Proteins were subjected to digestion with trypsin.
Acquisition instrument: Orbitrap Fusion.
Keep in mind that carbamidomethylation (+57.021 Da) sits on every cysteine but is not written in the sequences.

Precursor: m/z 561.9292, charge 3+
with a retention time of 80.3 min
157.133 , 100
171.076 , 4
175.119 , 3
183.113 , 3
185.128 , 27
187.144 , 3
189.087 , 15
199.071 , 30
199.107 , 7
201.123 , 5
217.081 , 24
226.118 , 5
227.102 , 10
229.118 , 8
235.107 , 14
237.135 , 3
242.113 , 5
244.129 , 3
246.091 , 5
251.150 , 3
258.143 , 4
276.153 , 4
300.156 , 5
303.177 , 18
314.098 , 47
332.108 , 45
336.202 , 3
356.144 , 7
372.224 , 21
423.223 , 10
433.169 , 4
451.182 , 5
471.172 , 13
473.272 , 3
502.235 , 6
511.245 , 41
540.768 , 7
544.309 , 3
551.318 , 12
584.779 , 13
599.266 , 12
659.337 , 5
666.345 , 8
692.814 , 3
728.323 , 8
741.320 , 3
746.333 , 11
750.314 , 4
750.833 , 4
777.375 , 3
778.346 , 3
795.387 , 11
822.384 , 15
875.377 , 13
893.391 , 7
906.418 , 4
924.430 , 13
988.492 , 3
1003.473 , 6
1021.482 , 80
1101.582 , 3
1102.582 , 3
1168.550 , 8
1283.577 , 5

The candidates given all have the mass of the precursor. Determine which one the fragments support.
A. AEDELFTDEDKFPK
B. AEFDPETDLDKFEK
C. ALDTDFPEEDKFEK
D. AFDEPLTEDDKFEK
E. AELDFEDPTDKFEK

C

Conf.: 0.99
Peak assignments:
a2 157.133
b2 185.128
internal-DT-CO 189.087
internal-DT-H2O 199.071
internal-PE-CO 199.107
internal-LD-CO 201.123
internal-DT 217.081
internal-PE 227.102
internal-LD 229.118
internal-DK 244.129
y2-H2O 258.143
y2 276.153
b3 300.156
internal-DTD-H2O 314.098
internal-DTD 332.108
internal-PEE 356.144
y3 423.223
internal-PEED 471.172
y8-H2O++ 502.235
y8++ 511.245
y4 551.318
y9++ 584.779
internal-PEEDK 599.266
y5 666.345
y11++ 692.814
y12-H2O++ 741.320
internal-PEEDKF 746.333
y6-H2O 777.375
y6 795.387
y7-H2O 906.418
y7 924.430
y8-H2O 1003.473
y8 1021.482
y9 1168.550
y10 1283.577
Probably co-isolated: MNVVHLSELDATPGAK [z=3] - b2 246.091, y4 372.224, y5 473.272, y6 544.309, y7 659.337, y10 988.492, y11 1101.582